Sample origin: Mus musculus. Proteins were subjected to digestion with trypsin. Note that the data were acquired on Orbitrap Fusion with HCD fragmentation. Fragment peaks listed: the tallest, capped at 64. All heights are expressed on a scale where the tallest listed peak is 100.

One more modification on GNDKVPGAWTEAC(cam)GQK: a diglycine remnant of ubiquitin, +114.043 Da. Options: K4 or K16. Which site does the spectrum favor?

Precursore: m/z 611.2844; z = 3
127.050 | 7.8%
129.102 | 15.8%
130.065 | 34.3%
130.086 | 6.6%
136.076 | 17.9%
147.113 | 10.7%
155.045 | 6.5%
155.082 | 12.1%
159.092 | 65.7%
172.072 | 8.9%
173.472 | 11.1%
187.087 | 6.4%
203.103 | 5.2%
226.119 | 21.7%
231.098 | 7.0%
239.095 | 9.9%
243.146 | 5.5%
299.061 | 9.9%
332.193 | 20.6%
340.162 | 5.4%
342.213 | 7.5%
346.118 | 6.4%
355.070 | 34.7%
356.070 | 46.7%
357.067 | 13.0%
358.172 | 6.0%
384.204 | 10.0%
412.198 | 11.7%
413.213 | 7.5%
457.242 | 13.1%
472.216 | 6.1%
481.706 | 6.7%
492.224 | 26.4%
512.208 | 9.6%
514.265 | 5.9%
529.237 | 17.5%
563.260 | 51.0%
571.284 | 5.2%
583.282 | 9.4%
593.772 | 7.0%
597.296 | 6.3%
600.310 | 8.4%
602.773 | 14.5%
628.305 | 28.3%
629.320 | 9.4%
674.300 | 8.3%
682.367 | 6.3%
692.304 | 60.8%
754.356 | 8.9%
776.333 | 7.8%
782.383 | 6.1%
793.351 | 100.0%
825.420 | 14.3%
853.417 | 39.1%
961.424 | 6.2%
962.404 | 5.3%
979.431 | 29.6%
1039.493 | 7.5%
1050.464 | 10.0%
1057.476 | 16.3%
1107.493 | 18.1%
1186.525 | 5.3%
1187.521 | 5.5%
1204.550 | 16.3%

y5 at 563.260, y6 at 692.304 and y7 at 793.351: consistent with K4, not with K16. The location is K4: GNDK(gg)VPGAWTEAC(cam)GQK.

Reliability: near certain
Interpreted peaks: y1 (147.113) | y3 (332.193) | y4 (492.224) | y5 (563.260) | y6 (692.304) | y7 (793.351) | y8 (979.431) | y9 (1050.464) | y10 (1107.493) | y11 (1204.550) | y11++ (602.773) | b2 (172.072) | b4 (529.237) | b5 (628.305) | b7 (782.383) | b8 (853.417) | b9 (1039.493) | y1-H2O (129.102) | y1-NH3 (130.086) | y8-H2O (961.424) | y8-NH3 (962.404) | y8-NH3++ (481.706) | y11-H2O (1186.525) | y11-NH3 (1187.521) | y11-H2O++ (593.772) | b2-NH3 (155.045) | b4-NH3 (512.208) | a5 (600.310) | a8 (825.420) | int. PG (155.082) | int. TE-CO (203.103) | int. PGA (226.119) | int. TE (231.098) | int. K(gg)V (342.213) | int. C(cam)GQ (346.118) | int. DK(gg) (358.172) | int. PGAW (412.198) | int. DK(gg)V (457.242) | int. NDK(gg) (472.216) | int. NDK(gg)V (571.284) | Imm-W (159.092)